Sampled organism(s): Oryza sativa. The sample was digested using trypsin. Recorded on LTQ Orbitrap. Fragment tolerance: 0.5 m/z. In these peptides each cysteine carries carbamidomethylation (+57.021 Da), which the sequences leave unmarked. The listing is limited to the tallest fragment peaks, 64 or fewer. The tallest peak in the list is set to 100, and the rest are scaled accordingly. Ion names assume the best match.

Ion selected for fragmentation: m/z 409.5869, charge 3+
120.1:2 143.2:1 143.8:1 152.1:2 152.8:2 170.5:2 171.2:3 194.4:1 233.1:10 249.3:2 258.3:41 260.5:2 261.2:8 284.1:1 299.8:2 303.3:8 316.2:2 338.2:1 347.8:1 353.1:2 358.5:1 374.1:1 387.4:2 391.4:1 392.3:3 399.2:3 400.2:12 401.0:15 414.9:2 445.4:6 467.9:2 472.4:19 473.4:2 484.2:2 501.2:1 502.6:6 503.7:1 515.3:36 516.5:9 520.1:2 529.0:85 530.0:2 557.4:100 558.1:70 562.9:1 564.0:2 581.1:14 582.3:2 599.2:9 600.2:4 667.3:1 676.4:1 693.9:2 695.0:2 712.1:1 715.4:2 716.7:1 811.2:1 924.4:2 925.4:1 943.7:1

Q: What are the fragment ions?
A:
303.3,y2
515.3,y4
258.3,y4++
715.4,y6
472.4,y8++
529.0,y9++
353.1,y9+++
557.4,y10++
171.2,b2
399.2,b4
400.2,y3-H2O
516.5,y4 13C

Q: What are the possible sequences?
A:
- LGIDLSIPDRK [99%]

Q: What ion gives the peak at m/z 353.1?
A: m/z 353.1 is labelled y9+++, which refers to the last 9 residues (IDLSIPDRK), charge 3+.

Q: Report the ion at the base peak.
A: The ion at m/z 557.4 is y10++, corresponding to the last 10 residues (GIDLSIPDRK), charge 2+.